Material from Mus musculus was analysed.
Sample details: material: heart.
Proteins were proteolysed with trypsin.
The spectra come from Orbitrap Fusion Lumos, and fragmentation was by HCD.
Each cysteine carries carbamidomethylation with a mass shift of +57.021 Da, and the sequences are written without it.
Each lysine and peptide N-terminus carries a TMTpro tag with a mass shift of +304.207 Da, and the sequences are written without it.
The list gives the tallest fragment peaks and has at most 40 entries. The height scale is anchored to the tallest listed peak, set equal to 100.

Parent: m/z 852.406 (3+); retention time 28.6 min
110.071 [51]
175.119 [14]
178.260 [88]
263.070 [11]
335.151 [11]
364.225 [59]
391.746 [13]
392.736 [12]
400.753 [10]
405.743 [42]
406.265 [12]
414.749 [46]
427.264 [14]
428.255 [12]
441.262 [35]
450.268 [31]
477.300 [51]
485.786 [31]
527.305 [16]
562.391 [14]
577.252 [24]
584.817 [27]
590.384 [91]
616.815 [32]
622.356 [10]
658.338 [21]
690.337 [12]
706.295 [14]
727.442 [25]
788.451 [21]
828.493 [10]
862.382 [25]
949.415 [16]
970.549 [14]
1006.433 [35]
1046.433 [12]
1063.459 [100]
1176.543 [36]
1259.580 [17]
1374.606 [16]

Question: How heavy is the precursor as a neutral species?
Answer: A neutral mass of 2554.196 Da follows from (m/z − 1.00728) × 3.

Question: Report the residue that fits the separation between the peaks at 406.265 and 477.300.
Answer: A residue mass of 71.037, that of alanine (A), matches the observed gap of 71.035.

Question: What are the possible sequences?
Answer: TAIHTAAM(ox)DM(ox)LGGSGVENQCR - 99%

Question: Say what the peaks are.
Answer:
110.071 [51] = imm(H)
175.119 [14] = y1+
178.260 [88] = unknown
263.070 [11] = internal M(ox)D
335.151 [11] = y2+
364.225 [59] = b4++
391.746 [13] = unknown
392.736 [12] = unknown
400.753 [10] = unknown
405.743 [42] = b5-H2O++
406.265 [12] = b1+
414.749 [46] = b5++
427.264 [14] = unknown
428.255 [12] = unknown
441.262 [35] = b6-H2O++
450.268 [31] = b6++
477.300 [51] = b2+
485.786 [31] = b7++
527.305 [16] = unknown
562.391 [14] = a3+
577.252 [24] = y4+
584.817 [27] = unknown
590.384 [91] = b3+
616.815 [32] = b9++
622.356 [10] = unknown
658.338 [21] = unknown
690.337 [12] = b10++
706.295 [14] = y5+
727.442 [25] = b4+
788.451 [21] = unknown
828.493 [10] = b5+
862.382 [25] = y7+
949.415 [16] = y8+
970.549 [14] = unknown
1006.433 [35] = y9+
1046.433 [12] = y10-NH3+
1063.459 [100] = y10+
1176.543 [36] = y11+
1259.580 [17] = y12-CH4SO+
1374.606 [16] = y13-CH4SO+

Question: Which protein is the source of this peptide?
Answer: Hydroxysteroid dehydrogenase-like protein 2 (Hsdl2, Q2TPA8), residues 199 to 219 (not unique: other genes encoding it, 1).

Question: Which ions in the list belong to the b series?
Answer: b1, b2, b3, b4, b5, b6, b7, b9 and b10.

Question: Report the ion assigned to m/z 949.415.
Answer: Ion y8+ is the peak at m/z 949.415: the last 8 residues (SGVENQCR), charge 1+.